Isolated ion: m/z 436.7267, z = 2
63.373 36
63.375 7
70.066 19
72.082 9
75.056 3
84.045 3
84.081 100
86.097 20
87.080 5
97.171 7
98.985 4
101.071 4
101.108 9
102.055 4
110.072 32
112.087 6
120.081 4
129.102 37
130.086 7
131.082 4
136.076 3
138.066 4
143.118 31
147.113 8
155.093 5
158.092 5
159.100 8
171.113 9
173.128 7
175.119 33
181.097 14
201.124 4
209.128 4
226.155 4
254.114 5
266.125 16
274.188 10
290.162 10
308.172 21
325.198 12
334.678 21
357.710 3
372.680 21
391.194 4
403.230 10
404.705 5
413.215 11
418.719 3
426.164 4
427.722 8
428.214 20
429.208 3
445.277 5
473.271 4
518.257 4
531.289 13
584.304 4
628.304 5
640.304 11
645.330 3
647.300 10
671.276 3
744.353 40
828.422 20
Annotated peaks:
- 175.119: y1 +R
- 403.230: y3 +LD
- 518.257: y4 +D
- 647.300: y5 +E
- 744.353: y6 +P
- 372.680: y6²⁺
- 226.155: b2 +KP
- 158.092: y1-NH3
- 209.128: b2-NH3
- 101.108: a1
- 427.722: p-H2O²⁺
- 428.214: p-NH3²⁺
- 70.066: immonium P
- 84.045: immonium E-H2O
- 84.081: immonium K-NH3
- 86.097: immonium L/I
- 102.055: immonium E
- 112.087: immonium R-NH3
Interpretation: KPEDLDR (0.99)
Molecular formula: C36H61N11O14; Calculated monoisotopic mass: 871.4399 Da; Error: -1.3 ppm; Explained intensity: 42%; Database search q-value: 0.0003; Order not shown by the fragments: L5-D6

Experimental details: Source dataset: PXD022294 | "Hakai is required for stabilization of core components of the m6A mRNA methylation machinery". Sample organism: Drosophila melanogaster. Digested with trypsin. Mass spectrometer: Q Exactive Plus. Fragmentation method: HCD.